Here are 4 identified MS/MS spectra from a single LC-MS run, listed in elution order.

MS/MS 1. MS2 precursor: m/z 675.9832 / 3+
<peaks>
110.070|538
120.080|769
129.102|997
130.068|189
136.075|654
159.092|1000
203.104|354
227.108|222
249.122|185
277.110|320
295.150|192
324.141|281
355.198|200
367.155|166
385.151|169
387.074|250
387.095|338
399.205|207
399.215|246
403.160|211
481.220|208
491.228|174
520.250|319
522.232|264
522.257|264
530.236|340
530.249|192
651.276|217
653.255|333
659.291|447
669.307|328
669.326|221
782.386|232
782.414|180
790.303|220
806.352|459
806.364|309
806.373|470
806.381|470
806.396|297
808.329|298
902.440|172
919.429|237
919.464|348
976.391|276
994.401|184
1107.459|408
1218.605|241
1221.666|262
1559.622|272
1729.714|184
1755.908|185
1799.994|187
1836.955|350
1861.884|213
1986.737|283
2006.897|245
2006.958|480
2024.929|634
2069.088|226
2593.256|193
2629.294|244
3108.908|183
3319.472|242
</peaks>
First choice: ESWMHHWLLFEMSRH - 99%
Mods: none; Molecular formula: C93H128N26O22S2; Precursor mass error: +6.9 ppm; Explained intensity: 33%; Bonds covered: 8 of 14; Species: Homo sapiens; Order not shown by the fragments: E1-W3, M4-H6, S13-H15
Assignments: H immonium at 110.070, F immonium at 120.080, W immonium at 159.092, y2-NH3 at 295.150, b3-H2O at 385.151, y3 at 399.205, b3 at 403.160, y4 at 530.249, b5-H2O at 653.255, y5 at 659.291, y10-H2O^2+ at 669.326, b6-H2O at 790.303, y6 at 806.364, b6 at 808.329, y7-NH3 at 902.440, y7 at 919.429, b7-H2O at 976.391, b7 at 994.401, b8 at 1107.459, y9 at 1218.605

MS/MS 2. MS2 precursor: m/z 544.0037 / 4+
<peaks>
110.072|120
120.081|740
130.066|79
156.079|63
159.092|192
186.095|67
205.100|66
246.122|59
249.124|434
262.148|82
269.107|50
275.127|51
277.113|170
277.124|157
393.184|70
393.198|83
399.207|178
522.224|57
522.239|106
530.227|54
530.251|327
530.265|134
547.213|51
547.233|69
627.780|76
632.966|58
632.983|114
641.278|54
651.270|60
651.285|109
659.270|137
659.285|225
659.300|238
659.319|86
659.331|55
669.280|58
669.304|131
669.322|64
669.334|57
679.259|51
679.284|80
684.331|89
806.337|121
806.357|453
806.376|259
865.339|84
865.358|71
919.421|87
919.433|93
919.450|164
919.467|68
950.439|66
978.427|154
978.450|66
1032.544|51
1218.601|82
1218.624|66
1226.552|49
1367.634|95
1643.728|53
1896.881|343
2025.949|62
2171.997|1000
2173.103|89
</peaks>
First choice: FESWMHHWLLFEMSRH - 99%
Mods: none; Molecular formula: C102H137N27O23S2; Precursor mass error: +1.6 ppm; Explained intensity: 48%; Bonds covered: 10 of 15; Species: Homo sapiens; Order not shown by the fragments: S3-H7, S14-R15
Assignments: H immonium at 110.072, F immonium at 120.081, y1 at 156.079, W immonium at 159.092, a2 at 249.124, int MH at 269.107, int HH at 275.127, b2 at 277.113, y3 at 399.207, y4 at 530.251, b9^2+ at 627.780, y14^3+ at 632.966, y5-H2O at 641.278, y5 at 659.300, y10-H2O^2+ at 669.334, b10^2+ at 684.331, y6 at 806.357, y7 at 919.450, y8 at 1032.544, y9 at 1218.601, b10 at 1367.634, b12 at 1643.728, y14 at 1896.881, y15 at 2025.949

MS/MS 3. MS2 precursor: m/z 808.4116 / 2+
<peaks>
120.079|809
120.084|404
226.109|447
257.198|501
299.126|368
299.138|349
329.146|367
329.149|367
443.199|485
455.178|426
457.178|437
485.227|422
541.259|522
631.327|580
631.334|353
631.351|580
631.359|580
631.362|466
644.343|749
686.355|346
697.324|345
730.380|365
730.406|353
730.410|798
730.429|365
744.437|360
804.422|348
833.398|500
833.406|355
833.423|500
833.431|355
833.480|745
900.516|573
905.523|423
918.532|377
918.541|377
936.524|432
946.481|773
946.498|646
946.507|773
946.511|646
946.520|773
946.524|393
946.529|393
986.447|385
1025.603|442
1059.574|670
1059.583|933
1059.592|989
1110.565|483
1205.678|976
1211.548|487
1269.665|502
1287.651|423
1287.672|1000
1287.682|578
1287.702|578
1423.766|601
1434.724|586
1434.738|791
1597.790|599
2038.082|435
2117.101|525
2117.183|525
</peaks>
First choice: KSGTASVVCLLNNFY - 99%
Mods: none; Molecular formula: C72H114N18O22S; Precursor mass error: +0.7 ppm; Explained intensity: 24%; Bonds covered: 8 of 14; Order not shown by the fragments: K1-V7
Assignments: F immonium at 120.079, y2 at 329.149, y3 at 443.199, b7 at 631.334, b13^2+ at 644.343, b8 at 730.410, b9 at 833.423, b10 at 946.507, b11 at 1059.583, b13-H2O at 1269.665, b13 at 1287.672, b14 at 1434.738

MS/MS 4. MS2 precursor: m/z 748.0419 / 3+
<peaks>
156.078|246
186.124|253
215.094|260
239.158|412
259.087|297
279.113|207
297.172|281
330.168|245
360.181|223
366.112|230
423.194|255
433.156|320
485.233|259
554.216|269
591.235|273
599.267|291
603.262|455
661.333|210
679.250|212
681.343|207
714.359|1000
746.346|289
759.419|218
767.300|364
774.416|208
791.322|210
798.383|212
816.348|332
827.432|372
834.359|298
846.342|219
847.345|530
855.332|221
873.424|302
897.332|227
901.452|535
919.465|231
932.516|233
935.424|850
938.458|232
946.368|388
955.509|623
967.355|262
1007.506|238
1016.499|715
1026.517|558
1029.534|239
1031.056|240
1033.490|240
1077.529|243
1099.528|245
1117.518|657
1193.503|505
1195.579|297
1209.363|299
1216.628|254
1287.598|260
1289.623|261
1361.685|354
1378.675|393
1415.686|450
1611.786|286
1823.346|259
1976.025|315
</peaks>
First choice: DLRSWTAADTVAQITQRFY - 90%
Mods: none; Molecular formula: C100H152N28O31; Precursor mass error: -6.2 ppm; Explained intensity: 33%; Bonds covered: 10 of 18; Species: Homo sapiens; Order not shown by the fragments: D1-L2, R3-A8, T15-Q16, R17-F18
Assignments: y3 at 485.233, y5 at 714.359, y6 at 827.432, b8 at 901.452, y7-NH3 at 938.458, y7 at 955.509, y17^2+ at 1007.506, b9 at 1016.499, y8 at 1026.517, b18^2+ at 1031.056, b10-H2O at 1099.528, b10 at 1117.518, b11 at 1216.628, b12 at 1287.598, b13 at 1415.686, b15-H2O at 1611.786

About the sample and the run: Organism(s): Homo sapiens. HLA-DQ-bound peptides were purified with an HLA-DQ-specific antibody from 16 HLA-homozygous B lymphoblastoid cell lines covering 14 frequent HLA-DQ molecules. The data were used to train and evaluate a peptide presentation predictor and to test whether trans-only HLA-DQ alpha/beta variants contribute to the HLA-DQ immunopeptidome. Each cell line's eluate was fractionated by reversed-phase HPLC, and each fraction was run separately. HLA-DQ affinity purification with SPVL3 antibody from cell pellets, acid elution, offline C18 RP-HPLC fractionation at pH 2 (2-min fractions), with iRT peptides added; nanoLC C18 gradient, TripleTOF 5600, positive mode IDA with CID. Experimental condition: run type: fraction series; strain: IHW09052; material: HLA-homozygous B lymphoblastoid cells; medium: RPMI with 15% fetal bovine serum and sodium pyruvate; extract: HLA-DQ-bound peptides (SPVL3 antibody affinity eluate); fraction: RP-HPLC fraction 26. No protease was used to prepare these peptides. These spectra were measured on TripleTOF 5600.